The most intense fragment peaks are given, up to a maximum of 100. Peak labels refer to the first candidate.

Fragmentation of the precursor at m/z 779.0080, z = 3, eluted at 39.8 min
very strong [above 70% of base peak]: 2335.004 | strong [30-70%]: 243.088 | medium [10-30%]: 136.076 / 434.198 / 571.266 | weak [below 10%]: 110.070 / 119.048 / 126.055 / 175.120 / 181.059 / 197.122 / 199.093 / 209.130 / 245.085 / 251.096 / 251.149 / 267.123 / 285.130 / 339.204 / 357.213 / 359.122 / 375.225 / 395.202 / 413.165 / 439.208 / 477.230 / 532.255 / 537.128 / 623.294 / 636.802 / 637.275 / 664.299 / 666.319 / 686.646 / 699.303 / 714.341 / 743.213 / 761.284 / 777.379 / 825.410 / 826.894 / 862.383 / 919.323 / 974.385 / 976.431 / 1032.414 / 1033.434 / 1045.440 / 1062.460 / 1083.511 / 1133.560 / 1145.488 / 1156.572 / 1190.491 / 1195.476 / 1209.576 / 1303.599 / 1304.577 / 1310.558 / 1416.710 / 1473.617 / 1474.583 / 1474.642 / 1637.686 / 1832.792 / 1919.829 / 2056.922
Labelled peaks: Imm-H at 110.070 | Imm-Y at 136.076 | y1 at 175.120 | y4 at 434.198 | y5 at 571.266 | b10++ at 637.275 | y6 at 699.303 | y13++ at 777.379 | y7 at 862.383 | b7 at 919.323 | y8-NH3 at 974.385 | b8 at 1032.414 | y9-NH3 at 1045.440 | y9 at 1062.460 | b9 at 1145.488 | y11 at 1303.599 | y12 at 1416.710 | b12 at 1473.617 | y17 at 2056.922 | prec at 2335.004
Top candidate: YDDEC(+57.02)VHLLQAEYQHSGDR
Estimated confidence: very strong
Modified residues: carbamidomethylation on C5 | Precursor error: +2.2 ppm | Backbone bonds with an ion: 11 of 18 | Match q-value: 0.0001 | Observed mass: 2334.002 Da

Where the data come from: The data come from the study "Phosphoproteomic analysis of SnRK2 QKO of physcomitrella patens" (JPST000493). Sample details: organism: Physcomitrella patens. Enzyme: trypsin. For these measurements the instrument was TripleTOF 5600.